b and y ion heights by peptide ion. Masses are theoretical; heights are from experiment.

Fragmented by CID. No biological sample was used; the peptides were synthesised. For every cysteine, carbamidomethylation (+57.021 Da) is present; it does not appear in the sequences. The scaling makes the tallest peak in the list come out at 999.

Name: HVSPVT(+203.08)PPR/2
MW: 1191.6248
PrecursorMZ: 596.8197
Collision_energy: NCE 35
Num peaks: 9
237.1346 420 b2
324.1666 90 b3
369.2245 60 y3
478.7560 10 y7(2+)
520.2878 20 b5
673.3515 20 y4
869.4727 270 y6
956.5048 999 y7
1055.5731 50 y8

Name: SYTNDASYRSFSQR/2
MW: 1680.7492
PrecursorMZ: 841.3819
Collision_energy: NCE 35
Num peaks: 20
303.1775 10 y2
390.2096 40 y3
472.2408 10 y7(2+)
515.7569 20 y8(2+)
537.2780 50 y4
551.2755 999 y9(2+)
581.2202 10 b5
608.7889 40 y10(2+)
624.3100 160 y5
665.8104 20 y11(2+)
716.3342 40 y12(2+)
739.2893 10 b7
780.4111 20 y6
797.8658 20 y13(2+)
1058.4537 60 b9
1101.5436 20 y9
1145.4858 20 b10
1292.5542 40 b11
1379.5862 20 b12
1507.6448 70 b13

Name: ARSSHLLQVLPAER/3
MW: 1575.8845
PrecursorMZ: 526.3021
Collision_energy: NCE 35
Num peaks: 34
175.1190 50 y1
201.6084 30 b4(2+)
228.1455 20 b2
236.6293 70 y4(2+)
270.1379 80 b5(2+)
293.1714 20 y5(2+)
304.1616 20 y2
326.6799 460 b6(2+)
342.7056 20 y6(2+)
375.1987 30 y3
383.2219 410 b7(2+)
402.2096 10 b4
406.7349 60 y7(2+)
447.2512 819 b8(2+)
463.2769 80 y8(2+)
472.2514 999 y4
496.7854 869 b9(2+)
519.8190 130 y9(2+)
539.2685 450 b5
553.3275 290 b10(2+)
585.3355 569 y5
588.3484 20 y10(2+)
601.8538 10 b11(2+)
637.3724 20 b12(2+)
652.3525 280 b6
675.3804 40 y12(2+)
684.4039 559 y6
701.8937 50 b13(2+)
765.4366 220 b7
812.4625 400 y7
893.4952 30 b8
925.5466 80 y8
992.5636 20 b9
1105.6477 20 b10

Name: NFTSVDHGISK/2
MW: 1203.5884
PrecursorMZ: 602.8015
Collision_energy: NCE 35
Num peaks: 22
234.1448 380 y2
262.1186 240 b2
328.6718 10 y6(2+)
347.2289 20 y3
363.1663 90 b3
378.2060 10 y7(2+)
404.2504 110 y4
421.7220 40 y8(2+)
450.1983 10 b4
472.2458 440 y9(2+)
541.3093 340 y5
545.7800 250 y10(2+)
549.2667 20 b5
656.3362 300 y6
664.2937 50 b6
755.4046 220 y7
801.3526 70 b7
842.4366 649 y8
858.3741 30 b8
943.4843 999 y9
971.4581 210 b9
1058.4901 70 b10

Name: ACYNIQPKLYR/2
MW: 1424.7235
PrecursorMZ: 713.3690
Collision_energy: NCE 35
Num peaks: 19
232.0750 60 b2
338.1823 80 y2
395.1384 40 b3
451.2664 110 y3
459.2820 20 y7(2+)
509.1813 90 b4
516.3035 60 y8(2+)
579.3613 40 y4
597.8351 380 y9(2+)
622.2654 220 b5
676.4141 999 y5
677.8505 300 y10(2+)
750.3239 70 b6
804.4727 609 y6
917.5567 210 y7
1031.5996 220 y8
1088.5558 70 b9
1194.6630 200 y9
1251.6190 60 b10

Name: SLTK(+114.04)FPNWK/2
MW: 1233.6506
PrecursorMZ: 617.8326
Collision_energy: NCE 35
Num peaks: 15
201.1234 20 b2
302.1711 50 b3
333.1921 40 y2
447.2350 40 y3
467.2507 90 y6(2+)
517.7745 999 y7(2+)
544.2878 629 y4
544.7798 140 b8(2+)
574.3166 70 y8(2+)
691.3562 659 y5
788.4301 30 b6
902.4730 30 b7
933.4941 120 y6
1034.5417 130 y7
1088.5524 70 b8

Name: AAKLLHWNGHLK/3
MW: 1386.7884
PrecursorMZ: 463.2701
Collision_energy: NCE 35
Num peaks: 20
143.0815 40 b2
147.1128 80 y1
260.1969 80 y2
317.7054 240 b6(2+)
377.7034 240 y6(2+)
384.2605 320 b4
397.2558 80 y3
410.7451 320 b7(2+)
446.2328 440 y7(2+)
454.2773 480 y4
497.3446 160 b5
502.7749 240 y8(2+)
559.3169 599 y9(2+)
564.8067 360 b10(2+)
568.3202 679 y5
621.3488 360 b11(2+)
623.3644 999 y10(2+)
634.4035 280 b6
658.8829 40 y11(2+)
754.3995 360 y6

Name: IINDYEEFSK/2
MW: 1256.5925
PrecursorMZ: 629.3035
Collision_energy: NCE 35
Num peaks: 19
227.1754 150 b2
234.1448 20 y2
341.2183 40 b3
381.2133 40 y3
401.6845 20 y6(2+)
456.2453 50 b4
510.2558 50 y4
516.2195 50 y8(2+)
572.7615 40 y9(2+)
619.3086 30 b5
639.2985 80 y5
748.3512 20 b6
802.3618 110 y6
877.3938 20 b7
917.3887 150 y7
1024.4622 20 b8
1031.4316 999 y8
1111.4943 10 b9
1144.5157 30 y9

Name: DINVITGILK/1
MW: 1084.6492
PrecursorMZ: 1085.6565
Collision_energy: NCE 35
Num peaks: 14
343.1612 150 b3
373.2809 40 y3
430.3024 290 y4
442.2296 400 b4
531.3501 619 y5
555.3137 190 b5
644.4341 310 y6
656.3614 140 b6
713.3828 829 b7
743.5026 110 y7
826.4669 999 b8
857.5455 180 y8
939.5510 280 b9
970.6295 480 y9